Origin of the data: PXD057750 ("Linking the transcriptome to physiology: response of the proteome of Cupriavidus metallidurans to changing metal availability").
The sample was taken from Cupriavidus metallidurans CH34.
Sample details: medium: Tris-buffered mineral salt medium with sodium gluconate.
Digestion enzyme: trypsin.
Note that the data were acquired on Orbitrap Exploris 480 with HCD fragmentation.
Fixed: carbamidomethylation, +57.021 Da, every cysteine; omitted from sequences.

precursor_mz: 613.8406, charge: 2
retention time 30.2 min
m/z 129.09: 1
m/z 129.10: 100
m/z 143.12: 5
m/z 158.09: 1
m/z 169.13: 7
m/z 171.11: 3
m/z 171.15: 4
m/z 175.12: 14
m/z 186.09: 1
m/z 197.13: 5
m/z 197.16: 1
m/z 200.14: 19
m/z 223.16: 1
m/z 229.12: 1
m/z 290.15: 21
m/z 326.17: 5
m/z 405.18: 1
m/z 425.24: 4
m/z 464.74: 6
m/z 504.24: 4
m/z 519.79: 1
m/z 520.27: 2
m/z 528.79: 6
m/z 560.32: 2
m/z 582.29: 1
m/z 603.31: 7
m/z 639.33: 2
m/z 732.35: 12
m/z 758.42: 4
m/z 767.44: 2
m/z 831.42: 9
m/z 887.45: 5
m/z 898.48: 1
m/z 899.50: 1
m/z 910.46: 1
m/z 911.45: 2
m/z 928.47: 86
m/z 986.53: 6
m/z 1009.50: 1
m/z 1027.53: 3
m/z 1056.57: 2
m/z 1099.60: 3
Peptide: VAKPVEVVDDR
Conf.: high, 99%
Other contenders: none close
Calculated monoisotopic mass: 1225.6667 Da | Intensity explained: 62% | Bonds covered: 9 of 10 | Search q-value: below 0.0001 | Protein match: Peptide deformylase (def, Q1LHD9) | Neutral mass: 1225.667 Da | Residues the ladder does not order: V1-A2
Labelled peaks:
m/z 129.09: 1 [unassigned]
m/z 129.10: 100 [unassigned]
m/z 143.12: 5 [a2]
m/z 158.09: 1 [y1-NH3]
m/z 169.13: 7 [internal-PV-CO]
m/z 171.11: 3 [b2]
m/z 171.15: 4 [unassigned]
m/z 175.12: 14 [y1]
m/z 186.09: 1 [unassigned]
m/z 197.13: 5 [internal-PV]
m/z 197.16: 1 [unassigned]
m/z 200.14: 19 [internal-AK]
m/z 223.16: 1 [unassigned]
m/z 229.12: 1 [internal-VE]
m/z 290.15: 21 [y2]
m/z 326.17: 5 [internal-PVE]
m/z 405.18: 1 [y3]
m/z 425.24: 4 [internal-PVEV]
m/z 464.74: 6 [y8++]
m/z 504.24: 4 [y4]
m/z 519.79: 1 [unassigned]
m/z 520.27: 2 [y9-NH3++]
m/z 528.79: 6 [y9++]
m/z 560.32: 2 [unassigned]
m/z 582.29: 1 [unassigned]
m/z 603.31: 7 [y5]
m/z 639.33: 2 [internal-PVEVVD]
m/z 732.35: 12 [y6]
m/z 758.42: 4 [unassigned]
m/z 767.44: 2 [unassigned]
m/z 831.42: 9 [y7]
m/z 887.45: 5 [unassigned]
m/z 898.48: 1 [unassigned]
m/z 899.50: 1 [unassigned]
m/z 910.46: 1 [y8-H2O]
m/z 911.45: 2 [y8-NH3]
m/z 928.47: 86 [y8]
m/z 986.53: 6 [unassigned]
m/z 1009.50: 1 [unassigned]
m/z 1027.53: 3 [unassigned]
m/z 1056.57: 2 [y9]
m/z 1099.60: 3 [unassigned]